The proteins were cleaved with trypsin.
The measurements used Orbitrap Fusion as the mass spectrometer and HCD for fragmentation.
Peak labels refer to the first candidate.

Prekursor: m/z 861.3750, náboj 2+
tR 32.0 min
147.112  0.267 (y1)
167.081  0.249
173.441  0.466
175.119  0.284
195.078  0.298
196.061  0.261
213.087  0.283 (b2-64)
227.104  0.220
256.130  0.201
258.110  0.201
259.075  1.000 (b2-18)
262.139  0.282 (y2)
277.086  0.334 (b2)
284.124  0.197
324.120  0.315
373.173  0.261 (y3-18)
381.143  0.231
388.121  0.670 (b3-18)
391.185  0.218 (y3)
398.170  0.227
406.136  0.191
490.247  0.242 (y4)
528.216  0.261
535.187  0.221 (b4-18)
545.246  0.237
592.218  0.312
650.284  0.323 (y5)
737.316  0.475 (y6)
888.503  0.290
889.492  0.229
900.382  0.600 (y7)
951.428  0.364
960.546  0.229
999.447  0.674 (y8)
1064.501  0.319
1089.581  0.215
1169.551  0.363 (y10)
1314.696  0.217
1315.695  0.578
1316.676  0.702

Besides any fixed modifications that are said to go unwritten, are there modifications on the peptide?
Yes. Modification list: oxidation on M2 and carbamidomethylation on C10.

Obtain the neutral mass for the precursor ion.
A neutral mass of 1720.735 Da follows from (m/z − 1.00728) × 2.

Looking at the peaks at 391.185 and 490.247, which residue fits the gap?
Difference 99.062, in line with valine (V) (residue mass 99.068).

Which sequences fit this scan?
EM(ox)EFGIVYSC(cam)VEDK
Probability correct: 0.99

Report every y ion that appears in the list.
y1, y2, y3, y4, y5, y6, y7, y8 and y10.